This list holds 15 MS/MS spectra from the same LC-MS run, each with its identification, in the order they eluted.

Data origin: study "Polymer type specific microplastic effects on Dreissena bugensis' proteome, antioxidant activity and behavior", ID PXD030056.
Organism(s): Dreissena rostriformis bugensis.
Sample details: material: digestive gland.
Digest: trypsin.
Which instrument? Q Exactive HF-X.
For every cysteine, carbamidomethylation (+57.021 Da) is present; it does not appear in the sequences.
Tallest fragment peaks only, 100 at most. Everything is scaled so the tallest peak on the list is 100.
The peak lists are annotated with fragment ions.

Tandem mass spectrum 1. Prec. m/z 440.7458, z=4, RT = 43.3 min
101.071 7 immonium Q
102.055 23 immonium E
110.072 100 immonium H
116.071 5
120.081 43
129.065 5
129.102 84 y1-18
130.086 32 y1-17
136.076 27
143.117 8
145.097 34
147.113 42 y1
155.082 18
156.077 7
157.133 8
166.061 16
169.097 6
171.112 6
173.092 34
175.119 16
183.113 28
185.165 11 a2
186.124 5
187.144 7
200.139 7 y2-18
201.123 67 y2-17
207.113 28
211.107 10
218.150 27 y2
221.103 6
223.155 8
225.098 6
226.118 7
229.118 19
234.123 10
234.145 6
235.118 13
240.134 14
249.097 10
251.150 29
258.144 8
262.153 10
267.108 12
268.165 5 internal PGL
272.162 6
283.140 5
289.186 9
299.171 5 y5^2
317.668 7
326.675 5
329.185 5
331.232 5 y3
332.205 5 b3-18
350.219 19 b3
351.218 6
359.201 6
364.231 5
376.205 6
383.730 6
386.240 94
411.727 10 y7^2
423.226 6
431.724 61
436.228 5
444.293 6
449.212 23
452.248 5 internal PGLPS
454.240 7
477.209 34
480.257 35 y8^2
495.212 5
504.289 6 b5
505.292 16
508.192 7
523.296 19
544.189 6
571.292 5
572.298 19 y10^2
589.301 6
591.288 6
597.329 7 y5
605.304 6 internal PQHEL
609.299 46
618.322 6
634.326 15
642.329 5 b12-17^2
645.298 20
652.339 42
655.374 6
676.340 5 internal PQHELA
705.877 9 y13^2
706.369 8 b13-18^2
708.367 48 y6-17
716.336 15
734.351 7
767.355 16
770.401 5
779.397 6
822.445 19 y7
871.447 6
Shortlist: {"VIHPGLPSHPQHELAK": "99%"}
Molecular formula: C80H126N24O21
Calculated mass: 1758.9529 Da
Share of listed intensity explained: 38%
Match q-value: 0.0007

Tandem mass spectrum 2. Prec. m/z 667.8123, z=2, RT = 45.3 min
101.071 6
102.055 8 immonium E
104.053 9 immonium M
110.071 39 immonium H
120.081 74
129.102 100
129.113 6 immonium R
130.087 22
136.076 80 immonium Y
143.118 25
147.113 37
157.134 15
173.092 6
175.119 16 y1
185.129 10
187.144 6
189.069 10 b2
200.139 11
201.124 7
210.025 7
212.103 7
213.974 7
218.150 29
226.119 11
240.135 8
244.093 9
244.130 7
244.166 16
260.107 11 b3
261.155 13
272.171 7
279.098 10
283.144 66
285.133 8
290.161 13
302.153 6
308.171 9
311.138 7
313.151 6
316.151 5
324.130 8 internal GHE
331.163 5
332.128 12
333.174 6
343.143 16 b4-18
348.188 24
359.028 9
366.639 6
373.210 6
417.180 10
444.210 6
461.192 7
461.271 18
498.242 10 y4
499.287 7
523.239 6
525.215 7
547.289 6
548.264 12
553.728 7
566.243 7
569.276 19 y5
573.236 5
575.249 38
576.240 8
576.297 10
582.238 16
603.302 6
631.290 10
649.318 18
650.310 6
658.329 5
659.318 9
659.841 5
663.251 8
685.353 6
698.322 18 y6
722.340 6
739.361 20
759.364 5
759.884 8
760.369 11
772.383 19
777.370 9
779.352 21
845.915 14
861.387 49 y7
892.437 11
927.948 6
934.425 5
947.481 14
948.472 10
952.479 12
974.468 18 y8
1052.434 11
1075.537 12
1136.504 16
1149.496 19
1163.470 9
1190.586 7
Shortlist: {"MGATIYEAGHER": "99%"}
Molecular formula: C56H87N17O19S
Calculated mass: 1333.6085 Da
Share of listed intensity explained: 22%
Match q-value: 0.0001
Probably mixed in: GIHGEHSDSEGGVYDISNK (3+, m/z 667.63): y1 147.113, y2 261.155, b3 308.171, y3 348.188, y4 461.271, y5 576.297, y6 739.361, y9 952.479, b12 1163.470

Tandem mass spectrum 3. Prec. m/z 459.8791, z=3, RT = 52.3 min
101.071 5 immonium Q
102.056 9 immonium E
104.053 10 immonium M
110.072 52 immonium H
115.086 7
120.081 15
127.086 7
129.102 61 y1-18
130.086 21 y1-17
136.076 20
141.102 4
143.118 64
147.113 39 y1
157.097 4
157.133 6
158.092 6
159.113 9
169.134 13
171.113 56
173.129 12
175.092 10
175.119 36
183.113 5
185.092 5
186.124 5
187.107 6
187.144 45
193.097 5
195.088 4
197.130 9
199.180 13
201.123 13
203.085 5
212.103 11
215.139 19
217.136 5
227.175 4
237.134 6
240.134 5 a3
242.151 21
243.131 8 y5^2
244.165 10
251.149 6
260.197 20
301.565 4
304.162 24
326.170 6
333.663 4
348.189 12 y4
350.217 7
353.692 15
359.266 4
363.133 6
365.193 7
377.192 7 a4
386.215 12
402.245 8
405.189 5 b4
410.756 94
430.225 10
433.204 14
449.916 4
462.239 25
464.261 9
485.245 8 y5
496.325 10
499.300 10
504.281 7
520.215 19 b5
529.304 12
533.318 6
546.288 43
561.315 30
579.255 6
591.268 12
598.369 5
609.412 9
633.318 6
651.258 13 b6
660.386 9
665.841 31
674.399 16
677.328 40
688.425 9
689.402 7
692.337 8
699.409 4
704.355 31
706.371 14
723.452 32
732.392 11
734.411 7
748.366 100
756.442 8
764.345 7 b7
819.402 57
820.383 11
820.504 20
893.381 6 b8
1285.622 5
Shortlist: {"(pyro)-QGVHDMLEHGGSK": "90%"}
Molecular formula: C57H88N18O20S
Calculated mass: 1376.6143 Da
Share of listed intensity explained: 18%
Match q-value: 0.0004
Probably mixed in: VAAMLEER (2+, m/z 459.74): b2 171.113, y1 175.119, b3 242.151, y2 304.162, y3 433.204, y4 546.288, y5 677.328, y6 748.366, y7 819.402

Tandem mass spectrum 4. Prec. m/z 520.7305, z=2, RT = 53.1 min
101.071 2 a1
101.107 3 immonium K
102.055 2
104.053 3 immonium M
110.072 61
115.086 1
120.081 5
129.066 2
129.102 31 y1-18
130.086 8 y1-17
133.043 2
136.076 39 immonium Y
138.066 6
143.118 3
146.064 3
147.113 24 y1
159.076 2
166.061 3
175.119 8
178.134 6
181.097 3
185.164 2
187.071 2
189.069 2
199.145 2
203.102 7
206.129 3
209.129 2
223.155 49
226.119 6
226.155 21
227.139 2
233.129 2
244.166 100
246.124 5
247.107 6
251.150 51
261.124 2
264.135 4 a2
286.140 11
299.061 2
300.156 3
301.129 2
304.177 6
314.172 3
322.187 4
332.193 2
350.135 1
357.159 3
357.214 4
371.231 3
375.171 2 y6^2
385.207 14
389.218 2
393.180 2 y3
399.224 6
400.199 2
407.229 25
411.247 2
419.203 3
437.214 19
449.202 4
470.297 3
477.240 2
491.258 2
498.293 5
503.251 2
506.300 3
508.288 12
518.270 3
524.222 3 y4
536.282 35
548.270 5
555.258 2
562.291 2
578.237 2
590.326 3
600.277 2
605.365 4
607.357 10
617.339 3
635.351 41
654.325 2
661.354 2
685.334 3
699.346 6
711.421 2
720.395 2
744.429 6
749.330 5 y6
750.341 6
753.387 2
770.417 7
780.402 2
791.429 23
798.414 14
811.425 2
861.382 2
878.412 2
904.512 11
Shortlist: {"QYPQMMDK": "90%"}
Molecular formula: C44H69N11O14S2
Calculated mass: 1039.4467 Da
Share of listed intensity explained: 15%
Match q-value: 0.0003

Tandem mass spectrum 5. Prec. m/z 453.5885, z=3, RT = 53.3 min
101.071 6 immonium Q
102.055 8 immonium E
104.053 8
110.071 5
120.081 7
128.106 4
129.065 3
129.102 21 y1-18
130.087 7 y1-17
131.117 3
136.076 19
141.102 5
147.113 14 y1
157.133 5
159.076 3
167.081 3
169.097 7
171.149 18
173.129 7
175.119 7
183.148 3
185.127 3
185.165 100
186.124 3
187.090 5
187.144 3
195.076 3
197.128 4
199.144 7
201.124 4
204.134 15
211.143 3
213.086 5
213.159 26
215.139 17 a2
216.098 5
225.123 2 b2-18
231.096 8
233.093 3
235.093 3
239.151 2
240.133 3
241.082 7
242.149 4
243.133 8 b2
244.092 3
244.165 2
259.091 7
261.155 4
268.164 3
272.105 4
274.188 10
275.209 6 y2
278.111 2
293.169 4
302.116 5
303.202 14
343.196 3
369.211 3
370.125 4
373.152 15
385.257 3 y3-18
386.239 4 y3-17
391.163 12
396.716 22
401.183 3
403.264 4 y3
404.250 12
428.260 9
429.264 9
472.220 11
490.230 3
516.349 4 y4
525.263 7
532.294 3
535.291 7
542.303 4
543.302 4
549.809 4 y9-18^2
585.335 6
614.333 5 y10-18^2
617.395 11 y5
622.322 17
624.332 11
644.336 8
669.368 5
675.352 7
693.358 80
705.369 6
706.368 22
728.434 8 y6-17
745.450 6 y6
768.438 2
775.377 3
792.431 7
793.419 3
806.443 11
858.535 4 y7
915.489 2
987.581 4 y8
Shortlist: {"IEEELQTLQKK": "90%"}
Molecular formula: C59H103N15O21
Calculated mass: 1357.7453 Da
Share of listed intensity explained: 17%
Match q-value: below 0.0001

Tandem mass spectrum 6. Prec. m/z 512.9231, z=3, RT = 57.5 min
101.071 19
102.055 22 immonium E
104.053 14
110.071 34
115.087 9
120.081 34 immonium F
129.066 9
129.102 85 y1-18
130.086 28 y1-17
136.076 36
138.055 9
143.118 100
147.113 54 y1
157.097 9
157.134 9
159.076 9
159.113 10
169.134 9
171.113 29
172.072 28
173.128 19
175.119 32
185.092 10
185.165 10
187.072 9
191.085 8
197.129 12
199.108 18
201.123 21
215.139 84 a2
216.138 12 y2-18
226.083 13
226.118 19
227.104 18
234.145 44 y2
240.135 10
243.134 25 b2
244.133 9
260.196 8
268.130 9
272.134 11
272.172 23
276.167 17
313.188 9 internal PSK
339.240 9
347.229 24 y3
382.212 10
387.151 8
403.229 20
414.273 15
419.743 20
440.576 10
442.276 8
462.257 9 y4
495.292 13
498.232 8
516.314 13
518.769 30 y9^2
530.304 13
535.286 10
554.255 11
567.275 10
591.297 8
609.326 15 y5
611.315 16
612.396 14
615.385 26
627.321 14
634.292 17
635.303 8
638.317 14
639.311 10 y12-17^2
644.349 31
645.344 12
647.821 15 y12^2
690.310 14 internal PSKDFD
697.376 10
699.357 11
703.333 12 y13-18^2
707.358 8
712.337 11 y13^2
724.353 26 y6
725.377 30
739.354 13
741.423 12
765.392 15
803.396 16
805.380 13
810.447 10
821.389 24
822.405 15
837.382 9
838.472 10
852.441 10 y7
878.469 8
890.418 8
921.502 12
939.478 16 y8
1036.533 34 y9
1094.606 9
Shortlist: {"LENGSPSKDFDLSK": "99%"}
Molecular formula: C66H105N17O25
Calculated mass: 1535.7468 Da
Share of listed intensity explained: 35%
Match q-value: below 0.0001

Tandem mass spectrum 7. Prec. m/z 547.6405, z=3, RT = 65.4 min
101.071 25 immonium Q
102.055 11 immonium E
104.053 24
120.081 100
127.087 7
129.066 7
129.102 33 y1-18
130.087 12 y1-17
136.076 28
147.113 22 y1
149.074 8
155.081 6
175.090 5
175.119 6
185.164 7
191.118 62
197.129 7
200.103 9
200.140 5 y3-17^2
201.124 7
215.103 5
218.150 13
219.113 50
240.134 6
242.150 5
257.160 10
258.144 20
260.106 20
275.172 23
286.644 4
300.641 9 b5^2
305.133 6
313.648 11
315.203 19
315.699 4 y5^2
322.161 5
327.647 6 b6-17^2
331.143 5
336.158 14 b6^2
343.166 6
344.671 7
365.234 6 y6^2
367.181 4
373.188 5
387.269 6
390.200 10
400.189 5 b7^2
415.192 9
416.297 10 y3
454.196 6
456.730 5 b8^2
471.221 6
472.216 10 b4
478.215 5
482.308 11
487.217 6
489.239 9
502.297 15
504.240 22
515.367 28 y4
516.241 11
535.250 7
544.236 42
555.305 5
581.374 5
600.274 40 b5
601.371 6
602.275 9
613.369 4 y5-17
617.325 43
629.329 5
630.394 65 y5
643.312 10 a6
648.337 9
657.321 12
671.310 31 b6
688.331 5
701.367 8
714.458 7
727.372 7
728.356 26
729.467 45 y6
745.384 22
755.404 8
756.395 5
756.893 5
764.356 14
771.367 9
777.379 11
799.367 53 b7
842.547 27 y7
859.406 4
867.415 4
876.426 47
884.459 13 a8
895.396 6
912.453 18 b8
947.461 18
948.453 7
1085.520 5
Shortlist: {"ARDEQAQLVDVLRK": "99%"}
Molecular formula: C69H121N23O23
Calculated mass: 1639.9006 Da
Share of listed intensity explained: 34%
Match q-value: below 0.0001
Probably mixed in: FAMQLNDQK (2+, m/z 547.77): b2 219.113, y2 275.172, y3 390.200, b4 478.215, y4 504.240, y5 617.325, y6 745.384, y7 876.426, y8 947.461

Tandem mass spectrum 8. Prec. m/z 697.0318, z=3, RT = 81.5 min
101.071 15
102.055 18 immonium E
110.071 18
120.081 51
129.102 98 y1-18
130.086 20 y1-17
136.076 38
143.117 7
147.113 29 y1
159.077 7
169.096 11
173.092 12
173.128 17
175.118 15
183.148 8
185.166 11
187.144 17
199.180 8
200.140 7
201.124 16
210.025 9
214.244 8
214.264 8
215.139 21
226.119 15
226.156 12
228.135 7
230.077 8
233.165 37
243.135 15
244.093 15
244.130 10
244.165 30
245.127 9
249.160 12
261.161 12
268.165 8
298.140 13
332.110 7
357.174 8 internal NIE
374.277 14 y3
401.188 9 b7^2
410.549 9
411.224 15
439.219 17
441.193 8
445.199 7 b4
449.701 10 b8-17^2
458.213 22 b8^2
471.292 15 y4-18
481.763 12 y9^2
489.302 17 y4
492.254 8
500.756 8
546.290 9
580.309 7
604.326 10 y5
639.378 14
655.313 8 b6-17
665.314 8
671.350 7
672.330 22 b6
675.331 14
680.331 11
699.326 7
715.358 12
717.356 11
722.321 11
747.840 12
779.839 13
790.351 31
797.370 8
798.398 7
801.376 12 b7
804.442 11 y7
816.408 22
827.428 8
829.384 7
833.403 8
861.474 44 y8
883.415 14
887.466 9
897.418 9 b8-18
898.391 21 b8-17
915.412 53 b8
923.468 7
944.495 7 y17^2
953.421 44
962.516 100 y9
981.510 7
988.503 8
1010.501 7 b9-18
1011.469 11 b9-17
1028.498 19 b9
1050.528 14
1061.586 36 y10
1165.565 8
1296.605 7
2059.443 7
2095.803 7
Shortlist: {"SNKDNIENIVTGSIDDKVK": "99%"}
Molecular formula: C87H149N25O34
Calculated mass: 2088.0699 Da
Share of listed intensity explained: 41%
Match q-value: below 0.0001

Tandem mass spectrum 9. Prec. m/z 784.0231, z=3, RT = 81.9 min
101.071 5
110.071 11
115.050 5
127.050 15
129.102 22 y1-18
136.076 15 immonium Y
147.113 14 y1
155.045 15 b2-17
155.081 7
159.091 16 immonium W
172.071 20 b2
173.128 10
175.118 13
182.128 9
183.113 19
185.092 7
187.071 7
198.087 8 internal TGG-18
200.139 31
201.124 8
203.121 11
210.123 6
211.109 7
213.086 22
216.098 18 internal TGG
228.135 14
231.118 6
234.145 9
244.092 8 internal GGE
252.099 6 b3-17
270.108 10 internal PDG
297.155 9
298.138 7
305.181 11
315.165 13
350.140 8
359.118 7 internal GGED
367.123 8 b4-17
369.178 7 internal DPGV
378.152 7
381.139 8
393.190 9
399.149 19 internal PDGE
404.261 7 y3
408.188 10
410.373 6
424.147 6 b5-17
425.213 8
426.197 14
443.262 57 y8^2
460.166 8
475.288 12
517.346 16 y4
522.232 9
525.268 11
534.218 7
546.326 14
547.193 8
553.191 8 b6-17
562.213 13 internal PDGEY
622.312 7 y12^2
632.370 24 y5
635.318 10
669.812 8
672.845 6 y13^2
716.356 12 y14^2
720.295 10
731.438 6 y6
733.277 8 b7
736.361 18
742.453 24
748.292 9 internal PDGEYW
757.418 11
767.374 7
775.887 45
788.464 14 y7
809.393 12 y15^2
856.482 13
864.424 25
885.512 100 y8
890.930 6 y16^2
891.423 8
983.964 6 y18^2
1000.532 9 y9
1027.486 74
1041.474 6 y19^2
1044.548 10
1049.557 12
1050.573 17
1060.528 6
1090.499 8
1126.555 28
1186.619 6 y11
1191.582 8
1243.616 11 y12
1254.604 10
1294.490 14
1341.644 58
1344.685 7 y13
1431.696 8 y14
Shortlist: {"GNPDGEYWSTGGEDPGVDITRK": "99%"}
Molecular formula: C100H148N28O38
Calculated mass: 2349.0509 Da
Share of listed intensity explained: 40%
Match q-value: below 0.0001
Probably mixed in: QVSQVYQTIEMSR (2+, m/z 784.89): y1 175.118, b2 228.135, b3 315.165, y3 393.190, y4 522.232, y5 635.318, y6 736.361, y7 864.424, y8 1027.486, y9 1126.555, y11 1341.644

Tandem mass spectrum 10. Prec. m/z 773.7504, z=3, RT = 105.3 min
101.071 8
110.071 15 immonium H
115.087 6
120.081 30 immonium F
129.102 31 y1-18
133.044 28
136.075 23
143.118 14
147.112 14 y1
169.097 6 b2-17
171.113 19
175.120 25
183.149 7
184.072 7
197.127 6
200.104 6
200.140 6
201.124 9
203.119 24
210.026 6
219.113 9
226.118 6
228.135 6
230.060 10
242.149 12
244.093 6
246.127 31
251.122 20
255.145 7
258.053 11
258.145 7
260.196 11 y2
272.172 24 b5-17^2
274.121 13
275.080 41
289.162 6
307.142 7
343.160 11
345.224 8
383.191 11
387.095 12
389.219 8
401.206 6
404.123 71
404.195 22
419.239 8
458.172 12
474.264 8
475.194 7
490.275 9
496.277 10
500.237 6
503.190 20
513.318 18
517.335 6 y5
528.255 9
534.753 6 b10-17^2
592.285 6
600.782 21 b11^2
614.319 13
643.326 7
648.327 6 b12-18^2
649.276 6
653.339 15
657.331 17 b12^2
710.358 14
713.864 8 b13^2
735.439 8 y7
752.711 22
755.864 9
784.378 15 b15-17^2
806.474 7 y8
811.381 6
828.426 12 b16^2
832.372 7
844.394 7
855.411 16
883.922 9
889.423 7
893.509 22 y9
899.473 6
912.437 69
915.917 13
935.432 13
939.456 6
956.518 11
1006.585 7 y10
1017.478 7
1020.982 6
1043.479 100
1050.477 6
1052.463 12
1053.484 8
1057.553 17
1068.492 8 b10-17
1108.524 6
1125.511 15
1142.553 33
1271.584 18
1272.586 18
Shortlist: {"KGVFKDTHGDDLLSAAFTGVLK": "90%"}
Molecular formula: C105H167N27O32
Calculated mass: 2318.2270 Da
Share of listed intensity explained: 19%
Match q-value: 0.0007

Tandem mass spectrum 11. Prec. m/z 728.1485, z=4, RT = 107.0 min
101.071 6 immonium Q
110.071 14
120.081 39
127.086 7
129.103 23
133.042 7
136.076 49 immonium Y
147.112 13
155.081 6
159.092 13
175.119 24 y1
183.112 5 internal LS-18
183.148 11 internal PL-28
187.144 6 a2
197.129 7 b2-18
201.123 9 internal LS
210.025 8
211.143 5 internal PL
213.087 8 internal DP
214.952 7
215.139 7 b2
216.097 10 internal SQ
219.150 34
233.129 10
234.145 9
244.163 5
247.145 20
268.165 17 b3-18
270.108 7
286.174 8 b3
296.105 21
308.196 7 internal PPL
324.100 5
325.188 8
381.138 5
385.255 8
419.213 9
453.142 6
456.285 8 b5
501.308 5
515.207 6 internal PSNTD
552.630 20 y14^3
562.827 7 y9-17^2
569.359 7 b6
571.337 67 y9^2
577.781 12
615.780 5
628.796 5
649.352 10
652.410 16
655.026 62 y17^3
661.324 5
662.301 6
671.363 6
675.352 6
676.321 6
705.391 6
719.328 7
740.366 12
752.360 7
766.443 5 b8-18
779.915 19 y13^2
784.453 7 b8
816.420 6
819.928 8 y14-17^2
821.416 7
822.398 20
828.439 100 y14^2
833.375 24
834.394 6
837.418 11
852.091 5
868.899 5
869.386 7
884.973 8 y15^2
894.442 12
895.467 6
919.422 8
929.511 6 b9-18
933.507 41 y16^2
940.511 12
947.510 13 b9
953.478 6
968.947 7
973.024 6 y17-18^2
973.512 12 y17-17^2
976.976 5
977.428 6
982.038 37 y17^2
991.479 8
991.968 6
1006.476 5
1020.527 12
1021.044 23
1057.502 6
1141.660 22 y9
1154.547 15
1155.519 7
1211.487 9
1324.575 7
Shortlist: {"LTALGLSQYPPLPSNTDPTKIEEIRR": "90%"}
Molecular formula: C129H213N35O41
Calculated mass: 2908.5658 Da
Share of listed intensity explained: 50%
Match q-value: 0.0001

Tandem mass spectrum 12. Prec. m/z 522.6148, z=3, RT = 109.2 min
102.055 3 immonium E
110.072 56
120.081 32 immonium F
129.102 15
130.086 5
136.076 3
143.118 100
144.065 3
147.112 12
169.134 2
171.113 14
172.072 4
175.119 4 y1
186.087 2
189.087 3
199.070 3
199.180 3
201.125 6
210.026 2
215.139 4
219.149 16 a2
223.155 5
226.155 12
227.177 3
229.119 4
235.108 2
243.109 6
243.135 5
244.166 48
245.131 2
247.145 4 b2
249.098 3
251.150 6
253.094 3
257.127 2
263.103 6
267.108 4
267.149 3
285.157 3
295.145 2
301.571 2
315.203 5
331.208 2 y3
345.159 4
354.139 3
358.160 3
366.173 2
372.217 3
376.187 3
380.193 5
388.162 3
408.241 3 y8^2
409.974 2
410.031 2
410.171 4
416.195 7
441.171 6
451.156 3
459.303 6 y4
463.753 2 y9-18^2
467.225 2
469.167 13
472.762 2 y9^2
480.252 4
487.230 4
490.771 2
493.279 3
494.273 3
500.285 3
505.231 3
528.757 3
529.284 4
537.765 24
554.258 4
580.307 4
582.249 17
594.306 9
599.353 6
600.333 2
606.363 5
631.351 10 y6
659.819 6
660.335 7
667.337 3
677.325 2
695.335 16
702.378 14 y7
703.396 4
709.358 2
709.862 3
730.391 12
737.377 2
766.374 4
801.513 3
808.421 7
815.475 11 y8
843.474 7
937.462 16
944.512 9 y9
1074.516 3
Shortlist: {"VFFDIEIAGDKVGR": "99%"}
Molecular formula: C72H112N18O21
Calculated mass: 1564.8249 Da
Share of listed intensity explained: 16%
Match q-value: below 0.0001

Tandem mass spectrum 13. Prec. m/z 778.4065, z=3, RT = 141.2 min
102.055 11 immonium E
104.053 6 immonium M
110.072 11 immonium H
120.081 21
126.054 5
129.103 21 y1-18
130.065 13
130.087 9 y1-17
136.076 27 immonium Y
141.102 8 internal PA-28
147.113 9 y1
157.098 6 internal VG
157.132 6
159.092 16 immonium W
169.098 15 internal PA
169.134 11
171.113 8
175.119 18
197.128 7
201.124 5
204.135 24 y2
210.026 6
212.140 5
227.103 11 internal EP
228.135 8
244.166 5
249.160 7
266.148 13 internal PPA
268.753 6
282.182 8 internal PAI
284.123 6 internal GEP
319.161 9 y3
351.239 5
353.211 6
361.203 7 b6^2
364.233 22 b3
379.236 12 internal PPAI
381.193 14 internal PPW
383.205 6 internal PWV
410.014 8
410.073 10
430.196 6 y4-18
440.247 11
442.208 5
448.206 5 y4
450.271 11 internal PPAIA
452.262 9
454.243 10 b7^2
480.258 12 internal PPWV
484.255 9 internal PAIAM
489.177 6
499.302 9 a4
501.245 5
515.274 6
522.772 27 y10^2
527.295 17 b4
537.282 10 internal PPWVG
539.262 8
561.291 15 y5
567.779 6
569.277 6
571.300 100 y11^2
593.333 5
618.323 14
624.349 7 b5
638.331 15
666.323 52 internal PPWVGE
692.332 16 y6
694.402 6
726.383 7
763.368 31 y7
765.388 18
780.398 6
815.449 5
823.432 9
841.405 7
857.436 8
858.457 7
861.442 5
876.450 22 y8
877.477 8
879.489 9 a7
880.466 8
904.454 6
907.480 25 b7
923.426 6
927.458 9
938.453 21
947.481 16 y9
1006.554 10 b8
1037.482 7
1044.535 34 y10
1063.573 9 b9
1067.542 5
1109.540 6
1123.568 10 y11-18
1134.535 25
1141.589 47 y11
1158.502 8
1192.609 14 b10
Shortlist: {"ILHYPPWVGEPPAIAMLEDGK": "99%"}
Molecular formula: C110H165N25O29S
Calculated mass: 2332.1926 Da
Share of listed intensity explained: 64%
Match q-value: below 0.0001

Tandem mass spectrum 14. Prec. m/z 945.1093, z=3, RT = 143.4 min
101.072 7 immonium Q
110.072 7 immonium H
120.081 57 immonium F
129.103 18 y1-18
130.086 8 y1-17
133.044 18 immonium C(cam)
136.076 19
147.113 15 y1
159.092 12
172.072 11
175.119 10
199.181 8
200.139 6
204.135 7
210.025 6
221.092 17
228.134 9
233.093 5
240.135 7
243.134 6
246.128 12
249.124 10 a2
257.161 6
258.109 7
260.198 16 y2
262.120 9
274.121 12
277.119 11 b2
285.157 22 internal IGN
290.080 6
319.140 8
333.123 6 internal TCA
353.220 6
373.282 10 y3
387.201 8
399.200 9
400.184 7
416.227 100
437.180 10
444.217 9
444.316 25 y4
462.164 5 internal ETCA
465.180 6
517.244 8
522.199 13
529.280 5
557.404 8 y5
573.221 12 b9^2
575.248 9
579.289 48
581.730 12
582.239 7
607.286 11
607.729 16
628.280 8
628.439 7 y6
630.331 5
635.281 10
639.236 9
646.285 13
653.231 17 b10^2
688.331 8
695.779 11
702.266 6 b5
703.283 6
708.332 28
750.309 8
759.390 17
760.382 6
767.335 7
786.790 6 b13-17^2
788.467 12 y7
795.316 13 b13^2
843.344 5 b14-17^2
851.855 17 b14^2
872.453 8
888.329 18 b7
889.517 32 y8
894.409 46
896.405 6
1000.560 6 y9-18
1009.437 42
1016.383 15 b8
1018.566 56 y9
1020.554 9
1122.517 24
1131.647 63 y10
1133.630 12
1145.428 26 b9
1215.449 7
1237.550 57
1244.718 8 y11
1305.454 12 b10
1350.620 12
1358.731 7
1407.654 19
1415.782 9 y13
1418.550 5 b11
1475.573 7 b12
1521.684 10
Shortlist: {"FECQHGEQECIGNLIETCAIAIIK": "90%"}
Molecular formula: C120H193N33O40S3
Calculated mass: 2832.3245 Da
Share of listed intensity explained: 41%
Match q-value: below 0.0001
Probably mixed in: YGFNGLDLDWEYPGSR (2+, m/z 944.93): y1 175.119, b2 221.092, y4 416.227, y5 579.289, y6 708.332, b7 767.335, y7 894.409, y8 1009.437, y9 1122.517, y10 1237.550, y12 1407.654

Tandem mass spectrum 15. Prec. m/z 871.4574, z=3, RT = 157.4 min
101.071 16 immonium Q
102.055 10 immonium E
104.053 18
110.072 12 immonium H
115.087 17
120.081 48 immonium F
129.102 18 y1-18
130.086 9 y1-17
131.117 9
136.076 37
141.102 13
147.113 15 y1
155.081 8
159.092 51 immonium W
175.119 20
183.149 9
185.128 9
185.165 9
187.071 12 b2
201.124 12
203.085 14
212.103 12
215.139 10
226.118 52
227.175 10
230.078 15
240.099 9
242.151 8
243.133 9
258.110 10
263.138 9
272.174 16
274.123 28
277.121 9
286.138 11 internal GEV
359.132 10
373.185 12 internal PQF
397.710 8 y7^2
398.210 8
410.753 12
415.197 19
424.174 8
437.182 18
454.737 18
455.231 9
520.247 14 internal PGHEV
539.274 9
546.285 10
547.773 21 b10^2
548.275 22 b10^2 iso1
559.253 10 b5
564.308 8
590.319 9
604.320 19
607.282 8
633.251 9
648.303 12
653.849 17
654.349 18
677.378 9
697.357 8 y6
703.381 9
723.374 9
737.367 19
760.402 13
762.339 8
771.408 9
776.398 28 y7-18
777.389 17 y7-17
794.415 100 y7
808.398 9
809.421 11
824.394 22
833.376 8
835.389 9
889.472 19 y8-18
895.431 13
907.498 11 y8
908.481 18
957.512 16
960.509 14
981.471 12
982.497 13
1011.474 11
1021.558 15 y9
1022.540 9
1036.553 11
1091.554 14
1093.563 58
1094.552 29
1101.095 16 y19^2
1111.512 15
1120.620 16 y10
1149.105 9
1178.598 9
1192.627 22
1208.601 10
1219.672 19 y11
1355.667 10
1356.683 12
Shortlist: {"ADPQFGEVLHWLVVNIPGHEVQK": "99%"}
Molecular formula: C121H182N32O33
Calculated mass: 2611.3547 Da
Share of listed intensity explained: 34%
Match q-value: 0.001